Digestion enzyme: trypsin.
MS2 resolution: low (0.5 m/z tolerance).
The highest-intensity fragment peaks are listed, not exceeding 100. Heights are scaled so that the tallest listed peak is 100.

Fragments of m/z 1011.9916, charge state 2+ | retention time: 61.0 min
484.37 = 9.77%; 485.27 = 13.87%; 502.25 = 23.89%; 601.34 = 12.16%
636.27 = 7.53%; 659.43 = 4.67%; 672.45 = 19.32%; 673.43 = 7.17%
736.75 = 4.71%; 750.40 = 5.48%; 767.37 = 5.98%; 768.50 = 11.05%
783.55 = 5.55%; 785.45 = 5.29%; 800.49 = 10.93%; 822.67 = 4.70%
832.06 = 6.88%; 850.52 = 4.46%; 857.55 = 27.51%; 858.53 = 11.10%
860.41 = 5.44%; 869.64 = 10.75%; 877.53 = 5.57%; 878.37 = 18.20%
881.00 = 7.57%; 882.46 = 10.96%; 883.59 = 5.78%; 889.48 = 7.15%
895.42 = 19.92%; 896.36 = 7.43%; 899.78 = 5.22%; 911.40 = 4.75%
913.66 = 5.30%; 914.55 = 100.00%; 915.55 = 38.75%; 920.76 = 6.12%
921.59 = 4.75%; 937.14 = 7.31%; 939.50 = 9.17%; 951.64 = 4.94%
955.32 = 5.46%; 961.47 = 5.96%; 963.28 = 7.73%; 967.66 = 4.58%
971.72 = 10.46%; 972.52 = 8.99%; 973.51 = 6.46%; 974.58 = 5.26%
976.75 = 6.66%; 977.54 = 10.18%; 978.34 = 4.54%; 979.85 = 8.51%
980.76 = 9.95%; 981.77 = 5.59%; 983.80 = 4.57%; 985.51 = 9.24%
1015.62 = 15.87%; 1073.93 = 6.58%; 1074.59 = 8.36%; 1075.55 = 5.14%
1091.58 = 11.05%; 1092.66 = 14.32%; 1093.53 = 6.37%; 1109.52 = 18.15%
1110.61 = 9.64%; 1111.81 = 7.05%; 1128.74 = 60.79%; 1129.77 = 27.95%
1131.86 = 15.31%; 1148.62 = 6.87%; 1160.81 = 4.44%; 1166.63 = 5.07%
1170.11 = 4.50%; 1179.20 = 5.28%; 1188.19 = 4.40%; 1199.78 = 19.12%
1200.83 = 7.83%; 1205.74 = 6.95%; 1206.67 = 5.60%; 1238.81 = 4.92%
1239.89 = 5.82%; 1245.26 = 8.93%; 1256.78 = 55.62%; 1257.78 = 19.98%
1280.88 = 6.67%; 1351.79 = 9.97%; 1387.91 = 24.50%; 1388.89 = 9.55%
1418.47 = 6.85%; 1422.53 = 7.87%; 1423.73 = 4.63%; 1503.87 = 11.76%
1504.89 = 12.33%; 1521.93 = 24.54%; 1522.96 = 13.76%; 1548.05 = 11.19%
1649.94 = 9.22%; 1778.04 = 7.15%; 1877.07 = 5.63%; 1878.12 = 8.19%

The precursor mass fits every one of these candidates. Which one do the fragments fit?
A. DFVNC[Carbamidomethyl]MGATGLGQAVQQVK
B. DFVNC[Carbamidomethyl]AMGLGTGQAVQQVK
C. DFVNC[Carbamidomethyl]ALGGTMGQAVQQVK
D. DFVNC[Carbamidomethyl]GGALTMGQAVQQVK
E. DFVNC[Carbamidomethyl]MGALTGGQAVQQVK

E = DFVNC[Carbamidomethyl]MGALTGGQAVQQVK.

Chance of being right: 99%
Fragment assignments:
- y4-H2O, 484.37
- y4-NH3, 485.27
- y4, 502.25
- y5, 601.34
- b5, 636.27
- y6, 672.45
- y6 M+1, 673.43
- b6-NH3, 750.40
- b6, 767.37
- y7-NH3, 783.55
- y7, 800.49
- y8, 857.55
- y8 M+1, 858.53
- b8-H2O, 877.53
- b8-NH3, 878.37
- y17++, 881.00
- b8, 895.42
- b8 M+1, 896.36
- y9, 914.55
- y9 M+1, 915.55
- y10, 1015.62
- b10-H2O, 1091.58
- b10, 1109.52
- b10 M+1, 1110.61
- y11, 1128.74
- y11 M+1, 1129.77
- b11-H2O, 1148.62
- b11, 1166.63
- y12, 1199.78
- y12 M+1, 1200.83
- y13-H2O, 1238.81
- y13, 1256.78
- y13 M+1, 1257.78
- y14, 1387.91
- y14 M+1, 1388.89
- b16, 1649.94
- b18, 1877.07